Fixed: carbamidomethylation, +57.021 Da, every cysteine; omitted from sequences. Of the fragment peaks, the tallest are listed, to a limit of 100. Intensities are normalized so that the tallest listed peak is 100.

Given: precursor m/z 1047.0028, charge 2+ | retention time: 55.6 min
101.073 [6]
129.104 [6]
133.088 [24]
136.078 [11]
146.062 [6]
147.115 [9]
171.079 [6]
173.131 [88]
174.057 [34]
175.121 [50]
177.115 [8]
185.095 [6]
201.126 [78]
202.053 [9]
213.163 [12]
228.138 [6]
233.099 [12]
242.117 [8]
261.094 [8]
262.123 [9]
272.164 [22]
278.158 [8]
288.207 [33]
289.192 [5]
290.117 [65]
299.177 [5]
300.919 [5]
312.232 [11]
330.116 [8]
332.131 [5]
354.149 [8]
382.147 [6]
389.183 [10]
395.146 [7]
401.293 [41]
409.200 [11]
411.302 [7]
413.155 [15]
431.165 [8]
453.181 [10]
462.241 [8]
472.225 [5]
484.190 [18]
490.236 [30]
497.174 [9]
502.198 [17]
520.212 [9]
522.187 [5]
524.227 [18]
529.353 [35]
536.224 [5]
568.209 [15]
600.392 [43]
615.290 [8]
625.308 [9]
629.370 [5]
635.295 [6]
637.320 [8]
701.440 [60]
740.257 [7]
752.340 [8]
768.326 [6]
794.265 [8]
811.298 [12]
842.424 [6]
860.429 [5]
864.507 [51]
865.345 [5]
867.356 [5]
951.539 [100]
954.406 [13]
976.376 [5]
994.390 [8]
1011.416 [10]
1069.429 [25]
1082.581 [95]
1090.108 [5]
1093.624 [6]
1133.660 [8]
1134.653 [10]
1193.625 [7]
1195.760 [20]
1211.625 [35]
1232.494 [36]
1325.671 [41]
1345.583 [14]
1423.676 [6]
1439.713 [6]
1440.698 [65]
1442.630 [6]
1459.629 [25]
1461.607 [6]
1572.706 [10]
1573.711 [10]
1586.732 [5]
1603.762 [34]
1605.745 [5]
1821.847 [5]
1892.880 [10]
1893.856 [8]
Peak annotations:
951.539,y8
1082.581,y9
173.131,a2
201.126,b2
1440.698,y12
290.117,int. AW(+31.99)
701.440,y6
864.507,y7
175.121,y1
600.392,y5
401.293,y3
1325.671,y11
1211.625,y10
529.353,y4
1603.762,y13
288.207,y2
490.236,b4
272.164,b3
568.209,int. AW(+31.99)YD
233.099,int. EM-28
136.078,imm. Y
1011.416,b8
453.181,int. AW(+31.99)Y
1892.880,y15
497.174,int. W(+31.99)YD
262.123,int. AW(+31.99)-28
261.094,int. EM
462.241,a4
994.390,b8-17
354.149,int. W(+31.99)Y-28
1193.625,y10-18
635.295,b5-18
382.147,int. W(+31.99)Y
101.073,imm. Q
768.326,b6
1423.676,y12-17
522.187,int. YDNE
1821.847,y14
472.225,b4-18
1586.732,y13-17
865.345,b7-17
Sequence: TVAW(+31.99)YDNEMSYTAQLIR [good]
Molecular formula: C92H137N23O31S
Explained intensity: 66%
Neutral mass: 2091.991 Da
Residues the ladder does not order: T1-V2

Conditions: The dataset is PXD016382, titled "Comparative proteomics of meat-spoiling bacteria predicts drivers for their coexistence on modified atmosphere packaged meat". Sample conditions: material: bacterial cells; medium: meat simulation medium; time: exponential growth phase. Proteins were subjected to digestion with trypsin. The spectra come from Q Exactive HF-X, and fragmentation was by HCD.